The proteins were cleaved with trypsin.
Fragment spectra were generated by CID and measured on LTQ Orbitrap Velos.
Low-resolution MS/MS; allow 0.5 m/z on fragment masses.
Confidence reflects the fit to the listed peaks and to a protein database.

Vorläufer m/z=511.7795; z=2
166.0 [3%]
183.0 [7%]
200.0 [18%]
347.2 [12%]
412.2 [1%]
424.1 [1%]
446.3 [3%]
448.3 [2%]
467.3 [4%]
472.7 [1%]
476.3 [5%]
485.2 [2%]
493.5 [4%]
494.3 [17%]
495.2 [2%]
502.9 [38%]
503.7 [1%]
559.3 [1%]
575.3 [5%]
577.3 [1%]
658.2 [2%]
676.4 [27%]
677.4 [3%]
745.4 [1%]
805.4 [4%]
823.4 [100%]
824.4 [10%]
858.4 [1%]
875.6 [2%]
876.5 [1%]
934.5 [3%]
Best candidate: AQFTEVSIK
Certainty: confident, 99%
PTMs: none
Elemental formula: C46H75N11O15
Theoretical neutral mass: 1021.5444 Da
Error: +0.0 ppm
Backbone bonds with an ion: 5 of 8
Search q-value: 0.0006
Neutral mass: 1021.544 Da
Identified fragments:
166.0 [3%] = unassigned
183.0 [7%] = b2-NH3
200.0 [18%] = b2
347.2 [12%] = b3 or y3
412.2 [1%] = unassigned
424.1 [1%] = unassigned
446.3 [3%] = y4
448.3 [2%] = b4
467.3 [4%] = y8-H2O++
472.7 [1%] = unassigned
476.3 [5%] = y8++
485.2 [2%] = unassigned
493.5 [4%] = unassigned
494.3 [17%] = unassigned
495.2 [2%] = unassigned
502.9 [38%] = prec-H2O++
503.7 [1%] = unassigned
559.3 [1%] = b5-H2O
575.3 [5%] = y5
577.3 [1%] = b5
658.2 [2%] = unassigned
676.4 [27%] = y6
677.4 [3%] = y6 isotope
745.4 [1%] = b7-H2O
805.4 [4%] = y7-H2O
823.4 [100%] = y7
824.4 [10%] = y7 isotope
858.4 [1%] = b8-H2O
875.6 [2%] = unassigned
876.5 [1%] = unassigned
934.5 [3%] = y8-NH3